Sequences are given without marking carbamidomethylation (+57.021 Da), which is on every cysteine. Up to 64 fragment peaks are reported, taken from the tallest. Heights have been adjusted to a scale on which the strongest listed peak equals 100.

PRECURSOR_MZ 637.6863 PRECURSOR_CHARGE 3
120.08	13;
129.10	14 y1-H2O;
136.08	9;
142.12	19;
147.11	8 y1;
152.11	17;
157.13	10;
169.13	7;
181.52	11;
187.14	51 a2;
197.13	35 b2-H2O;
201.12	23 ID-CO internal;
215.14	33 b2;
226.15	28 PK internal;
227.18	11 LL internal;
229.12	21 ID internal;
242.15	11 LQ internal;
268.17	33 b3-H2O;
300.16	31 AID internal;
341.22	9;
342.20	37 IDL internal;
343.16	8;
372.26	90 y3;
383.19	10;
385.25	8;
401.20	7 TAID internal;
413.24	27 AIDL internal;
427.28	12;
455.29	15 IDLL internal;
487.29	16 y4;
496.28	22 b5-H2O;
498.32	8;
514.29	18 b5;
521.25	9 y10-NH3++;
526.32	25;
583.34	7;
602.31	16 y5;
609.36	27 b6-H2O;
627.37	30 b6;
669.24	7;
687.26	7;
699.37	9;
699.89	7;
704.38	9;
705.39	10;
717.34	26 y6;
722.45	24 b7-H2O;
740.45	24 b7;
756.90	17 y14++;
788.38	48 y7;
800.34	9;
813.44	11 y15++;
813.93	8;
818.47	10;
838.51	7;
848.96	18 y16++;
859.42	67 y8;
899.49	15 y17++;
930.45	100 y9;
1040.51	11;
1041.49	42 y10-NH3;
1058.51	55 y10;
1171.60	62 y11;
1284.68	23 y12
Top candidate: LTAIDLLLQAAADDDPKK
Chance of being right: 0.99
Formula: C84H143N21O29
Error: +0.5 ppm
Share of listed intensity explained: 81%
Cleavages seen: 16 of 17
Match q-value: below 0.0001
Protein match: Activating signal cointegrator 1 complex subunit 3 family 1 ASCC3L1, putative (TGME49_223390, S8G5E6)
Protein's organism: Toxoplasma gondii
Order not shown by the fragments: P16-K17

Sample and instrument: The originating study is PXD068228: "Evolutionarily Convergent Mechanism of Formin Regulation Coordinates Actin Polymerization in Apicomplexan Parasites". Derived from Toxoplasma gondii ME49. Experimental condition: strain: ME49; extract: in-gel tryptic digest. Digest: trypsin. Data were collected on Orbitrap Eclipse.